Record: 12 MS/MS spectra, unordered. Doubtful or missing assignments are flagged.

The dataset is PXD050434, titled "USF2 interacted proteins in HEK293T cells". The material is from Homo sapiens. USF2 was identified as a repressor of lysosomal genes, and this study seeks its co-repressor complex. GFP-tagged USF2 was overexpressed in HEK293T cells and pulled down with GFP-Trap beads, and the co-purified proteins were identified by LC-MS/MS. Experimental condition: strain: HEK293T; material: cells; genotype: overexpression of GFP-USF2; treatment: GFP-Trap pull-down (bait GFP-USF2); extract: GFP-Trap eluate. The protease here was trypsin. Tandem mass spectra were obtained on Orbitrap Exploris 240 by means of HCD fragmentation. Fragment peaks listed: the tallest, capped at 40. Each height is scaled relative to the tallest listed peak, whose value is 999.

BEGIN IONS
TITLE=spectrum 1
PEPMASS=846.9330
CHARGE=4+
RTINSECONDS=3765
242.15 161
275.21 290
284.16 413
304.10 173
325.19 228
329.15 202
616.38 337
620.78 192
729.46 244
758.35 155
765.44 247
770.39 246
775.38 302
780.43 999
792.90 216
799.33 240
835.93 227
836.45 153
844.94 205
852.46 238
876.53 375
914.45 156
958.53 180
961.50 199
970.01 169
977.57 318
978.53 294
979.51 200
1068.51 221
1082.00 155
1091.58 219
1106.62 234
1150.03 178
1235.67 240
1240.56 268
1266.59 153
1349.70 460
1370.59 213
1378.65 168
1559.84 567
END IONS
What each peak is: y13++ (780.43), y13+ (1559.84), y11+ (1349.70), b3-H2O+ (284.16), y7+ (876.53), y5+ (616.38), y8+ (977.57), y2+ (275.21), b12+ (1240.56), y6+ (729.46), y10+ (1235.67), b7+ (799.33), y9+ (1106.62), int PLN (325.19), y14-H2O++ (835.93), b10+ (1068.51), y14++ (844.94), int GVGD (329.15), int GDM (304.10)
ID: TSLLDNMIGVGDMVLLEPLNEETFINNLKK and an aluminium ion in place of three protons (+23.958 Da), position not fixed by the fragments, tentative

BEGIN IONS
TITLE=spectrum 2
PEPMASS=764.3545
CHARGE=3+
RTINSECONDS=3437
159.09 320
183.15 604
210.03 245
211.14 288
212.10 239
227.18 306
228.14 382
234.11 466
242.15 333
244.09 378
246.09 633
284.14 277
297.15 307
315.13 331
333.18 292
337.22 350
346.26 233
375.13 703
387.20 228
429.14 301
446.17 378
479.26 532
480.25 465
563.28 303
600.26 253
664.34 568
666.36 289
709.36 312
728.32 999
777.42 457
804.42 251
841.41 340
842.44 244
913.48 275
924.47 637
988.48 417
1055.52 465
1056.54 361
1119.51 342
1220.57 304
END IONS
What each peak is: y6+ (728.32), b3+ (375.13), b2+ (246.09), y6-CH4SO+ (664.34), int PGPIN (479.26), y4+ (480.25), y8+ (988.48), b4+ (446.17), y9+ (1119.51), y7+ (841.41), int NEA (315.13), y10+ (1220.57), y5-CH4SO+ (563.28), b4-NH3+ (429.14), y3+ (333.18), b6+ (600.26)
ID: MNEAPGPINFTMFLTM[Oxidation]FGEK, firm
Calculated mass: 2290.0472 Da
Matched intensity: 46%
Termini: one end was not made by the enzyme
Order not fixed by the main ion series: M1-N2, P5-G6, P7-F10, T15-M16, G18-K20

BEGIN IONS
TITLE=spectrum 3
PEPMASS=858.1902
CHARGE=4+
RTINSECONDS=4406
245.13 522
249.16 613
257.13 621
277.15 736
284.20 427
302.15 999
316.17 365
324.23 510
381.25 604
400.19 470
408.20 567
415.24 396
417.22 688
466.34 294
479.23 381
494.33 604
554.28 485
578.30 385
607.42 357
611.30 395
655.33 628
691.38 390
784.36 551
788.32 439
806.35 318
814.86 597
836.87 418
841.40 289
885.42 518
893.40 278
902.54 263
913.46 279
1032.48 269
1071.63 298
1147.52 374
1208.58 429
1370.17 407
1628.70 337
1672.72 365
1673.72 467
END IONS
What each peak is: b3+ (302.15), int LY (277.15), y3+ (417.22), y5+ (655.33), int LY-CO (249.16), int PLIGI (494.33), int PLIG (381.25), int MLY (408.20), y6+ (784.36), int ML (245.13), y7+ (885.42), int LPL (324.23), y4+ (554.28), y3-NH3+ (400.19), y13+ isotope (1673.72), int PQLYD[Cation:Al]F (788.32), y20++ (1208.58), int LIG (284.20), y13++ (836.87), y23++ (1370.17), b4+ (415.24), b6+ (691.38), b5+ (578.30), int AMLY (479.23), int AML (316.17), y13+ (1672.72), int PLIGII (607.42), b10+ (1071.63), y8+ (1032.48)
ID: VAMLYLPLIGIIMETVPQLYDFTETHNQR with an aluminium ion in place of three protons (+23.958 Da) (unlocalised), tentative

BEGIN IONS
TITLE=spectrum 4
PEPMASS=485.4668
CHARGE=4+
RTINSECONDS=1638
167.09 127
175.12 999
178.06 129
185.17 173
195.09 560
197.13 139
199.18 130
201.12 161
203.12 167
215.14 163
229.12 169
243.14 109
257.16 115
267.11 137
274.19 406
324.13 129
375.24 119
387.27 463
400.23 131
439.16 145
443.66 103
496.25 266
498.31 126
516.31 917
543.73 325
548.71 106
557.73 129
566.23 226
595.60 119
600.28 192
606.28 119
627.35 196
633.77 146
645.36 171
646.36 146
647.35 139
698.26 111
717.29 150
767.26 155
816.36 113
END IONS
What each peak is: no ion series assigned
ID: unknown

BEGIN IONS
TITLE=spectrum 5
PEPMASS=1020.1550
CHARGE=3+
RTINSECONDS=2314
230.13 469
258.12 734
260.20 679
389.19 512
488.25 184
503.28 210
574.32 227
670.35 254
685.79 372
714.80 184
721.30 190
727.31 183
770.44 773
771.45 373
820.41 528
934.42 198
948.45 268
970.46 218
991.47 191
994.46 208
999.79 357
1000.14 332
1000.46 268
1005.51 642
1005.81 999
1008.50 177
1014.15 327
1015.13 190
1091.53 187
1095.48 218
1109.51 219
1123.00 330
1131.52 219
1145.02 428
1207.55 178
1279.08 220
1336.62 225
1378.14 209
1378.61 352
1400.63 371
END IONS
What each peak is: y7+ (770.44), b2+ (258.12), y2+ (260.20), a2+ (230.13), b21++ (1145.02), b12++ (685.79), precursor-H2O+++ (1014.15), y5+ (574.32), b20++ (1095.48), y4+ (503.28), b6+ (721.30), b13-H2O++ (727.31)
ID: AWEGNYLASKPDTPQTSGTFVPVANELK, carrying a calcium ion in place of two protons (+37.947 Da) at an undetermined site, tentative

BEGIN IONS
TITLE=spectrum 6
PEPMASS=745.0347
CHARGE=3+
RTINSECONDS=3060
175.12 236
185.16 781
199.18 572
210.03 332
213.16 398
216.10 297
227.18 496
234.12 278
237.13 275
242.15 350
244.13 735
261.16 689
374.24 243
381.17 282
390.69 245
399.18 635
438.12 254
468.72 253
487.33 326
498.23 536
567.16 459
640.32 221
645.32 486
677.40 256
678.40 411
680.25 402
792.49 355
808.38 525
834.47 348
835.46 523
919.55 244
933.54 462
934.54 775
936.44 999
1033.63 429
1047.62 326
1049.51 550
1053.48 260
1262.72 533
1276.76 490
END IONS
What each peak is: b7+ (936.44), y2-NH3+ (244.13), y2+ (261.16), b3+ (399.18), b8+ (1049.51), b6+ (808.38), b5+ (645.32), y4+ (487.33), int SGA (216.10), b3-H2O+ (381.17), a2+ (234.12), y10-H2O+ (1053.48), b7++ (468.72), y3+ (374.24), y5+ (640.32)
ID: NFHVFYQLLSGASEELLNK with an aluminium ion in place of three protons (+23.958 Da); the site is not settled, good
Source protein: Unconventional myosin-Ib (MYO1B, O43795)

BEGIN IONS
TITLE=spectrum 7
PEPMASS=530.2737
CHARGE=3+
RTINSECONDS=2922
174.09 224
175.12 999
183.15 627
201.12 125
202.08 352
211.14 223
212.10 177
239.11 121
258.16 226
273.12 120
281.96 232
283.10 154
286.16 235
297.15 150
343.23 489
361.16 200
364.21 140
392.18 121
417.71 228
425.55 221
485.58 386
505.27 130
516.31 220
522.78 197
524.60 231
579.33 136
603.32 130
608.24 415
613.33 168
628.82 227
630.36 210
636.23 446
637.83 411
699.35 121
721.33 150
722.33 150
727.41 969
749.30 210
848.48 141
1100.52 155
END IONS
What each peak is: y1+ (175.12), y6+ (727.41), int LP-CO (183.15), b6+ (636.23), a6+ (608.24), y11++ (637.83), b2+ (202.08), precursor-NH3+++ (524.60), y11-H2O++ (628.82), a2+ (174.09), int LP (211.14), y11+++ (425.55), y4+ (516.31), y5+ (630.36), b7+ (749.30), int PN (212.10), y5-NH3+ (613.33), b3-H2O+ (297.15), y6++ (364.21), int SL (201.12), y2-NH3+ (273.12)
ID: NSLPDALLPNLLDR plus a calcium ion in place of two protons (+37.947 Da), site not determined, good
Source protein: Dedicator of cytokinesis protein 7 (DOCK7, Q96N67)

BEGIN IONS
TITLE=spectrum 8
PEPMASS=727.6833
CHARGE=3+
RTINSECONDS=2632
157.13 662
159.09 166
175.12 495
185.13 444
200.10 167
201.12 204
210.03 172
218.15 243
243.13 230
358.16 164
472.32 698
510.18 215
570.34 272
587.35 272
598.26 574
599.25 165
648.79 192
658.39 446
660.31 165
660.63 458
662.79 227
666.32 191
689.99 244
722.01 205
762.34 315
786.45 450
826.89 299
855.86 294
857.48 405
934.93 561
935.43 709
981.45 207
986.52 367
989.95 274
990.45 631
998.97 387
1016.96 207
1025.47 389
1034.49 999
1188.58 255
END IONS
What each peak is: y19++ (1034.49), y17++ isotope (935.43), y4+ (472.32), a2+ (157.13), y18-NH3++ (990.45), y17++ (934.93), y1+ (175.12), y7+ (786.45), y6+ (658.39), b2+ (185.13), y8+ (857.48), y19-H2O++ (1025.47), y18++ (998.97), y9+ (986.52), y15++ (826.89), y18-H2O++ (989.95), y5+ (587.35), y11+ (1188.58), y19+++ (689.99), precursor-NH3+++ (722.01), int IS (201.12), int AQ (200.10)
ID: IAQSEAELISDEAQADLALR + a calcium ion in place of two protons (+37.947 Da) (site open), good
Source protein: Unconventional myosin-VI (MYO6, Q9UM54)

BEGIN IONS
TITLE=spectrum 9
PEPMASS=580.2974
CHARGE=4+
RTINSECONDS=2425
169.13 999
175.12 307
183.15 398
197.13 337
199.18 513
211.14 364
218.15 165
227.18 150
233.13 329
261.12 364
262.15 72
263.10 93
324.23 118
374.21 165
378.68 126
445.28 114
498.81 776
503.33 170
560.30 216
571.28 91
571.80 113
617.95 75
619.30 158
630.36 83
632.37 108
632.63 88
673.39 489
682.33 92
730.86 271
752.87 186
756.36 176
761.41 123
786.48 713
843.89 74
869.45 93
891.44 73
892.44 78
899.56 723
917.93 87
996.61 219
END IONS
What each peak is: a2+ (199.18), y1+ (175.12), y13++ (752.87), y4+ (503.33), b2+ (227.18), b3+ (324.23), y5+ (632.37), y16+++ (632.63)
ID: ILPVFDEPPNPTNVEESLKR, carrying an aluminium ion in place of three protons (+23.958 Da) at an undetermined site, tentative

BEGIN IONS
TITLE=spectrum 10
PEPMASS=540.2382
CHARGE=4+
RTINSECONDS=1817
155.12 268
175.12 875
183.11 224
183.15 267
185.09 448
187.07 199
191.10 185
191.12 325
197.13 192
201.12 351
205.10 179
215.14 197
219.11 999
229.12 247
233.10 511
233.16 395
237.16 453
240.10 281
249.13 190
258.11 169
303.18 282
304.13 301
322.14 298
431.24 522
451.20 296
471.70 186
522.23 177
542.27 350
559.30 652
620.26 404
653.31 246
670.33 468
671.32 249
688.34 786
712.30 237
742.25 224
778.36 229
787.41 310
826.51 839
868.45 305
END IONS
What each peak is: y1+ (175.12), y5+ (688.34), y4+ (559.30), y3+ (431.24), y5-H2O+ (670.33), a2+ (201.12), y4-NH3+ (542.27), y6+ (787.41), y2+ (303.18), y5-NH3+ (671.32), b2+ (229.12), b7+ (742.25)
ID: LDGESSELQEQMVEQQQR plus an aluminium ion in place of three protons (+23.958 Da), site not determined, tentative

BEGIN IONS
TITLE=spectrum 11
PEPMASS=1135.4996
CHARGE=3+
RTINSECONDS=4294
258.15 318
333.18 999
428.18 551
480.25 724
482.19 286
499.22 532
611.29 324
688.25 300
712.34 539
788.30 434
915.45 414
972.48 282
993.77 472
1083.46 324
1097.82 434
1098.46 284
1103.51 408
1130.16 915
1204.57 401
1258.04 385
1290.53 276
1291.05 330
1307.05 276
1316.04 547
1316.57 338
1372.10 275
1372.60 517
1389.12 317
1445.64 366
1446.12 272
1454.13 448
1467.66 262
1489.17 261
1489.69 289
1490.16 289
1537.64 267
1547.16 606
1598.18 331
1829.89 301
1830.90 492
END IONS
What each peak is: y3+ (333.18), y4+ (480.25), b4+ (428.18), y6+ (712.34), b5+ (499.22), y24++ isotope (1372.60), y16+ isotope (1830.90), y16++ (915.45), y9+ (1103.51), y10+ (1204.57), y22++ (1258.04), y5+ (611.29), y2-H2O+ (258.15), y16+ (1829.89), b5-NH3+ (482.19), y8+ (972.48), y23-NH3++ (1307.05), y24++ (1372.10), y27-H2O++ (1537.64), y26++ (1489.17)
ID: NPTDAYLDAMMNEAPGPINFTMFLTMFGEK plus a potassium ion in place of a proton (+37.956 Da), site not determined, tentative

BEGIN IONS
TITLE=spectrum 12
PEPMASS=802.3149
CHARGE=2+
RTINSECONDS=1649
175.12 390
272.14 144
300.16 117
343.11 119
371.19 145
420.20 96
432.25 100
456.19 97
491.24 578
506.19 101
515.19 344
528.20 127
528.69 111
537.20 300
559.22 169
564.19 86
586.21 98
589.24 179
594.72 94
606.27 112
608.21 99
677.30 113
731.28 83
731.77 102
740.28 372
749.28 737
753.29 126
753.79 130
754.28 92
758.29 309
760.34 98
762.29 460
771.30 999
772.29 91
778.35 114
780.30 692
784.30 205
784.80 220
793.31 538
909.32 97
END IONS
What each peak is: y4+ (491.24), precursor-H2O++ (793.31), y1+ (175.12), y5-NH3+ (589.24), y2-NH3+ (272.14), y7+ (778.35), y6+ (677.30), y5+ (606.27), y7-H2O+ (760.34), b8-H2O+ (909.32), y3+ (420.20)
ID: ELEDATETADAMNR + a calcium ion in place of two protons (+37.947 Da) (site open), tentative